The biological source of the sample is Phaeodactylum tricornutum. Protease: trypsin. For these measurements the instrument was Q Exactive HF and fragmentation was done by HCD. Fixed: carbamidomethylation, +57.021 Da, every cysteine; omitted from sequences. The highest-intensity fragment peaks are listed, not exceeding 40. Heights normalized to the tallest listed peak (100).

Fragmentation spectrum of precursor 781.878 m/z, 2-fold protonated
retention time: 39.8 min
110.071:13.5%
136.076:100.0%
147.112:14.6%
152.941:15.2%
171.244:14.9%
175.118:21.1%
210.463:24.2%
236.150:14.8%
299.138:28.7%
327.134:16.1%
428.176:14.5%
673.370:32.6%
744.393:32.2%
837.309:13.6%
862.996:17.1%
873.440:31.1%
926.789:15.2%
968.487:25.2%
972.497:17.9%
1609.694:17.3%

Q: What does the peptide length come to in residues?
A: 13 amino acid residues.

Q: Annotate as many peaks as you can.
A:
m/z 175.118: y1 +R
m/z 673.370: y6
m/z 744.393: y7 +A
m/z 873.440: y8 +E
m/z 972.497: y9 +V
m/z 327.134: b2 +YY
m/z 428.176: b3 +T
m/z 299.138: a2
m/z 136.076: immonium Y

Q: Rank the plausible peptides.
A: {"YYTYVEAPVQSSR": "99%"}

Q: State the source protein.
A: Uncharacterized protein (PTTT1_LOCUS46455, A0A8J9T529), residues 76 to 88.